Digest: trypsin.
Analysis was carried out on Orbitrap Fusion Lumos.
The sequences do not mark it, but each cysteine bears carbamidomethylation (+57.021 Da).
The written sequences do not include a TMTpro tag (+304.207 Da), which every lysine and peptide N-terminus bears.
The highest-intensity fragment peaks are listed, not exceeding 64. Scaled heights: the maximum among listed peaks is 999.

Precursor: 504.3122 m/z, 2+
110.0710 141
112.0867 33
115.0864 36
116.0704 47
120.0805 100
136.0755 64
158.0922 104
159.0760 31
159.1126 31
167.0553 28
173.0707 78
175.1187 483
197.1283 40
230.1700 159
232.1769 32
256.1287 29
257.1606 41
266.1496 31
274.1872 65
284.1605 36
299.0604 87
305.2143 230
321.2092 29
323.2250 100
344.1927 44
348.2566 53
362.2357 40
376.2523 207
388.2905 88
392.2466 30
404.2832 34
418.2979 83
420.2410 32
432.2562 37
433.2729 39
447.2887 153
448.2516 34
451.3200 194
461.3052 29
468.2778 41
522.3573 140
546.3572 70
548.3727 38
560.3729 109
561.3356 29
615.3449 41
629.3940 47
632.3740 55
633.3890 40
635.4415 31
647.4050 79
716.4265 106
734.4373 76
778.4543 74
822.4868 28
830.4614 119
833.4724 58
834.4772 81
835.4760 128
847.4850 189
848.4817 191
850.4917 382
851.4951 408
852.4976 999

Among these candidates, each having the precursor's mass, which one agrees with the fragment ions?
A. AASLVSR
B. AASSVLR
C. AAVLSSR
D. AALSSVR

Answer: D

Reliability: confident, 99%
Explained peaks: 112.0867 [imm. R-17]; 158.0922 [y1-17]; 175.1187 [y1]; 257.1606 [y2-17]; 274.1872 [y2]; 305.2143 [intact tag]; 344.1927 [y3-17]; 348.2566 [a1]; 376.2523 [b1]; 447.2887 [b2]; 448.2516 [y4]; 560.3729 [b3]; 561.3356 [y5]; 615.3449 [y6-17]; 629.3940 [b4-18]; 632.3740 [y6]; 647.4050 [b4]; 716.4265 [b5-18]; 734.4373 [b5]